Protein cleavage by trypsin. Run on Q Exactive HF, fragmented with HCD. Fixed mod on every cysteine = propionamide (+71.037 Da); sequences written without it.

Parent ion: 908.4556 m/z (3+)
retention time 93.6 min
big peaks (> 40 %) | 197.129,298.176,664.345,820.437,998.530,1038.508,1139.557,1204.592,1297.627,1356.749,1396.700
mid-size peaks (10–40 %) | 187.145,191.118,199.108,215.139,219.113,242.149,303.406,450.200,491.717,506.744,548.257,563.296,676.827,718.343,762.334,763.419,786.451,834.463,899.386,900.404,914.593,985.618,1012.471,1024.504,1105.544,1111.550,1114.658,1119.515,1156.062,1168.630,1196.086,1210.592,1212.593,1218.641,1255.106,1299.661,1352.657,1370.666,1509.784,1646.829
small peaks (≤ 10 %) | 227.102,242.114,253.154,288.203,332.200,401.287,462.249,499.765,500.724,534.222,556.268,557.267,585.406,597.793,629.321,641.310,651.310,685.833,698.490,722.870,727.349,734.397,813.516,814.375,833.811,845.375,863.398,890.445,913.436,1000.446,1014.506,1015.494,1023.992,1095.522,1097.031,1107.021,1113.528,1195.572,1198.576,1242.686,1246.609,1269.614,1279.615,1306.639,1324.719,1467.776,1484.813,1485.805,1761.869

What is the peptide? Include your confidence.
LTTPTYGDLN[+0.9840]HLVSATMSGVTTCLR
Match confidence: 95%
Next best: none

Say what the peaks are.
1297.627 y12 | 197.129 b2-18 | 1204.592 y22^2 | 820.437 y7 | 1396.700 y13 | 1139.557 y10 | 1038.508 y9 | 298.176 b3-18 | 664.345 y5 | 1210.592 y11 | 187.145 a2 | 199.108 internal TP | 1509.784 y14 | 763.419 y6 | 1196.086 y22-17^2 | 1105.544 y20^2 | 215.139 b2 | 1255.106 y23^2 | 1156.062 y21^2 | 1646.829 y15 | 563.296 y4 | 288.203 y2 | 1279.615 y12-18 | 1761.869 y16 | 462.249 y3 | 1195.572 y22-18^2 | 890.445 y8-17 | 1015.494 y19-17^2 | 534.222 internal PTYGD | 1246.609 y23-17^2 | 1023.992 y19^2 | 1097.031 y20-17^2

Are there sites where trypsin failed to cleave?
None were missed.

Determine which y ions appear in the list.
y2, y3, y4, y5, y6, y7, y9, y10, y11, y12, y13, y14, y15, y16, y19, y20, y21, y22 and y23.

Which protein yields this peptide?
Tubulin beta-4A chain (TUBB4A, P04350), residues 217 to 241; the same sequence is also encoded elsewhere (other genes: 4).

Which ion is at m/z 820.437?
m/z 820.437 is y7: the last 7 residues (GVTTCLR), charge 1+.